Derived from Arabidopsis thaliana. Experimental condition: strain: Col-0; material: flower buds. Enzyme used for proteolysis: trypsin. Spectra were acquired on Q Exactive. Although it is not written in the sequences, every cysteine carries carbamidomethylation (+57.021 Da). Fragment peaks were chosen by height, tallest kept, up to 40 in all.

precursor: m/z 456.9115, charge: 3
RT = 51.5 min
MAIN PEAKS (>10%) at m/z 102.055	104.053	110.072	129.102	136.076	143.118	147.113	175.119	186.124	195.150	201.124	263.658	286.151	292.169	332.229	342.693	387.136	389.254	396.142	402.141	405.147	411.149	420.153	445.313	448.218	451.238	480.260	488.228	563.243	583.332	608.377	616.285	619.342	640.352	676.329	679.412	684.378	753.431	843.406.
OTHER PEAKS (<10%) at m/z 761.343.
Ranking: {"MREAQLGGHTLR": "99%"}
Elemental formula: C56H97N21O17S | Calculated mass: 1367.7092 Da | Cleavages seen: 8 of 11 | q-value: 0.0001 | Observed mass: 1367.713 Da
Peak annotations: 102.055 Imm-E, 104.053 Imm-M, 110.072 Imm-H, 175.119 y1, 186.124 y3-H2O²⁺, 263.658 y4²⁺, 292.169 y5²⁺, 389.254 y3, 451.238 p-NH3³⁺, 488.228 b4, 583.332 y5, 616.285 b5, 619.342 y11²⁺, 640.352 y6, 753.431 y7, 843.406 b8